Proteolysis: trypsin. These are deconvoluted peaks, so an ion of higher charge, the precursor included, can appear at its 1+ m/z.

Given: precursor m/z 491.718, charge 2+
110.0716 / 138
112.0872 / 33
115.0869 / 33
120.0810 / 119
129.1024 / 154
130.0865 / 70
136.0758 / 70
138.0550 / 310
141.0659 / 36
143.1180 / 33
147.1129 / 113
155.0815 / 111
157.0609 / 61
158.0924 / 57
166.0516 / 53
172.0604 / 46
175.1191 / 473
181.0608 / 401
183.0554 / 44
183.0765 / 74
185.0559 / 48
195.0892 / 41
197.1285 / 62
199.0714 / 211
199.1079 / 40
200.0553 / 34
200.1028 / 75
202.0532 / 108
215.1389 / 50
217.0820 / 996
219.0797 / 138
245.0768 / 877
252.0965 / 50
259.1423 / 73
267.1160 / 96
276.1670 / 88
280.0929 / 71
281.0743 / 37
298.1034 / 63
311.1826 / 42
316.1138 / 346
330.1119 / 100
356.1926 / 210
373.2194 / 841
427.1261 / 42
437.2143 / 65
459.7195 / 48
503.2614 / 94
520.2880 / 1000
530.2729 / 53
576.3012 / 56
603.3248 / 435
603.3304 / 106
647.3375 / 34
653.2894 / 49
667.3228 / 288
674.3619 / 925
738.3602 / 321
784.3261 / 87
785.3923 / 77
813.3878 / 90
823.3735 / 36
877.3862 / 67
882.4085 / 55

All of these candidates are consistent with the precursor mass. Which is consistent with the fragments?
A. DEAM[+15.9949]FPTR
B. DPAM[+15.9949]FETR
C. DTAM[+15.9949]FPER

A, which is DEAM[+15.9949]FPTR. Compare the matched b and y ions: 8 for A, 2 for B and 2 for C.

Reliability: 99%
Fragment assignments: {"520.29": "y4", "217.08": "a2", "674.36": "y6-CH4SO", "245.08": "b2", "373.22": "y3", "175.12": "y1", "603.32": "y5-CH4SO", "316.11": "b3", "738.36": "y6", "667.32": "y5", "356.19": "y3-NH3", "219.08": "internal-AM[+15.9949]", "120.08": "imm. F", "503.26": "y4-NH3", "276.17": "y2", "259.14": "y2-NH3", "298.10": "b3-H2O", "158.09": "y1-NH3", "459.72": "precursor-CH4SO++", "199.11": "internal-PT", "112.09": "imm. R-NH3"}